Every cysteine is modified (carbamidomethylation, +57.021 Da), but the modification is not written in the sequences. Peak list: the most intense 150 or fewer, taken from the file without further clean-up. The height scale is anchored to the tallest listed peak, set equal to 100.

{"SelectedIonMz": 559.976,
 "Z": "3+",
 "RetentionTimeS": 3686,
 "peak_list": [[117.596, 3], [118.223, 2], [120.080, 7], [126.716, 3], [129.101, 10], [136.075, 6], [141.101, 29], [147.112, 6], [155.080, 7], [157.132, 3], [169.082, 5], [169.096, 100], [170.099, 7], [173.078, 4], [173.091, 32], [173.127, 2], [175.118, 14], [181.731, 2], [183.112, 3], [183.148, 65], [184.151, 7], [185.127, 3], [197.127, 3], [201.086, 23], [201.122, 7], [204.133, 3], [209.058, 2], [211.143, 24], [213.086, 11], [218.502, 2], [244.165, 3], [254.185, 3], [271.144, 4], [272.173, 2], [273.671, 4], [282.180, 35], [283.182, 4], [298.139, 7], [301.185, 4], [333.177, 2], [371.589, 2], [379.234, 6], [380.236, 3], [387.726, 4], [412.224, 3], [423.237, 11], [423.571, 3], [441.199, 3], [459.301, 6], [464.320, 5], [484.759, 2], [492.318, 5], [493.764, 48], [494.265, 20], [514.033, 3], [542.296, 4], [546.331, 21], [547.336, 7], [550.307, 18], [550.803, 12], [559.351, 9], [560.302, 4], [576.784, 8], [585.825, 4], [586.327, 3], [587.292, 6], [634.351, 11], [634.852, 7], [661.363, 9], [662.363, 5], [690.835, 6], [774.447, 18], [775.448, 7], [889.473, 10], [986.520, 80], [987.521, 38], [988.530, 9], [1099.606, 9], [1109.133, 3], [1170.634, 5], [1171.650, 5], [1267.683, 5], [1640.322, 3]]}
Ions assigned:
141.101,internal-PA-CO
157.132,internal-AL-CO
169.096,internal-PA
170.099,internal-PA isotope
173.091,a2
175.118,y1
183.148,internal-PL-CO
184.151,internal-PL-CO isotope
185.127,internal-AL
201.086,b2
211.143,internal-PL
213.086,internal-PD
273.671,y5^2
282.180,internal-LPA
283.182,internal-LPA isotope
298.139,b3
379.234,internal-PLPA
380.236,internal-PLPA isotope
387.726,y7^2
441.199,internal-PDLD
459.301,y4
484.759,y9-H2O^2
492.318,internal-PLPAL
493.764,y9^2
494.265,y9^2 isotope
546.331,y5
547.336,y5 isotope
550.307,y10^2
585.825,y11^2
586.327,y11^2 isotope
634.351,y12^2
634.852,y12^2 isotope
661.363,y6
662.363,y6 isotope
774.447,y7
775.448,y7 isotope
889.473,y8
986.520,y9
987.521,y9 isotope
988.530,y9 2nd isotope
1099.606,y10
1170.634,y11
1267.683,y12
Rank 1: AEPLPALPDLDSGKVR
Probability: 0.99
Other possibilities: none close
Mods: none | Formula: C74H124N20O24 | Matched intensity: 80% | From protein: Uncharacterized protein (NITMOv2_0316, A0A0K2G7A8) | Position in protein: 39-54 | Taxon: Nitrospira moscoviensis | Precursor neutral mass: 1676.906 Da | Residues the ladder does not order: A1-E2, G13-V15

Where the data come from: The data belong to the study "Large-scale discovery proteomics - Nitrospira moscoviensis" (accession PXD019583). The sample was taken from Nitrospira moscoviensis. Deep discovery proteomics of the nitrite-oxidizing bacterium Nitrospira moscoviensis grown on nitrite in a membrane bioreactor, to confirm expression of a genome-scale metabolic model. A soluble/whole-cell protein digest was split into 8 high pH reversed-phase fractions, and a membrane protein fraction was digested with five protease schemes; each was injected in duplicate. The sample: run type: fraction series; strain: M-1; genome: NZ_CP011801.1; material: cells; medium: NOB mineral salts medium with nitrite; setting: membrane bioreactor, steady state; extract: soluble protein fraction, high pH reversed-phase fractionated; fraction: high pH fraction 4. The protein sample was treated with trypsin for digestion. Mass spectrometer: Q Exactive.